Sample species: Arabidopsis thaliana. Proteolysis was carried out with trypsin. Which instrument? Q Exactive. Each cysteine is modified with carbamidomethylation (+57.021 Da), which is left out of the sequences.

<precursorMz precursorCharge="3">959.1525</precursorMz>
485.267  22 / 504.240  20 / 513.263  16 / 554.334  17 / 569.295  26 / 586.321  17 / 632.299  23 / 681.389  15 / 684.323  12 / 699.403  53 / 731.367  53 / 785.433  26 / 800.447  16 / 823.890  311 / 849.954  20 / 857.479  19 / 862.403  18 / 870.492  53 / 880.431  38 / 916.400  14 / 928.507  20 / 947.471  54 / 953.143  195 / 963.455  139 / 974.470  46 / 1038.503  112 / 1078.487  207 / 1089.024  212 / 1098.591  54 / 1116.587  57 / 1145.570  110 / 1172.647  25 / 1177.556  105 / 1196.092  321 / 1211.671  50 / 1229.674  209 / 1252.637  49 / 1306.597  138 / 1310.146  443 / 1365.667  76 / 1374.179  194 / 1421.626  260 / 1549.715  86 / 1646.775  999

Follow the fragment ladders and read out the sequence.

The precursor sits at m/z 959.1525 with charge 3+, so the neutral mass is 2874.436 Da.

In the y series, reading runs from the C-terminus and begins at water plus a proton (19.018):
y 504.240: +485.222 = a gap that this step does not resolve
y 632.299: +128.059 = Q
y 731.367: +99.068 = V
y 862.403: +131.036 = M
y 963.455: +101.052 = T
y 1078.487: +115.032 = D
y 1177.556: +99.069 = V
y 1306.597: +129.041 = E
y 1421.626: +115.029 = D
y 1549.715: +128.089 = K
y 1646.775: +97.060 = P
What remains between the final y ion and the whole peptide (MH+)? 1228.67 = a gap that this step does not resolve

The b series is read from the N-terminus and starts from a proton (1.007):
b 485.267: +484.260 = a gap that this step does not resolve
b 586.321: +101.054 = T
b 699.403: +113.082 = L/I
b 800.447: +101.044 = T
b 857.479: +57.032 = G
b 928.507: +71.028 = A
b 1116.587: +188.080 = perhaps G + M, or S + T (order unknown)
b 1229.674: +113.087 = L/I

Partial sequence: <484.260>TLTGA<188.080>LPKDEVDTMVQ<485.222>. L stands for leucine or isoleucine, which have the same mass.

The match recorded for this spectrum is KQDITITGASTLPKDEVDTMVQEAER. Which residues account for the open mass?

KQDI weighs 484.265, for the gap of 484.260.
ST weighs 188.080, for the gap of 188.080.
EAER weighs 485.223, for the gap of 485.222.
Whole peptide: calculated 2874.428 Da, measured 2874.436.

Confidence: high, 99%
Fragment assignments: y14 (1646.775), y24(2+) (1310.146), y22(2+) (1196.092), y14(2+) (823.890), y12 (1421.626), y20(2+) (1089.024), b12 (1229.674), y9 (1078.487), precursor-H2O(3+) (953.143), y25(2+) (1374.179), y8 (963.455), y11 (1306.597), y19(2+) (1038.503), y21(2+) (1145.570), y10 (1177.556), y13 (1549.715), y25-NH3(2+) (1365.667), b11 (1116.587), b11-H2O (1098.591), y6 (731.367), b6 (699.403), b12-H2O (1211.671), y23(2+) (1252.637), y17(2+) (974.470), y15(2+) (880.431), b5-NH3 (569.295), b15(2+) (785.433), y5 (632.299), b4 (485.267), b16(2+) (849.954), y4 (504.240), b9 (928.507), b8 (857.479), y7 (862.403), b5 (586.321), b7 (800.447), b6-H2O (681.389), internal-PKDEVD (684.323)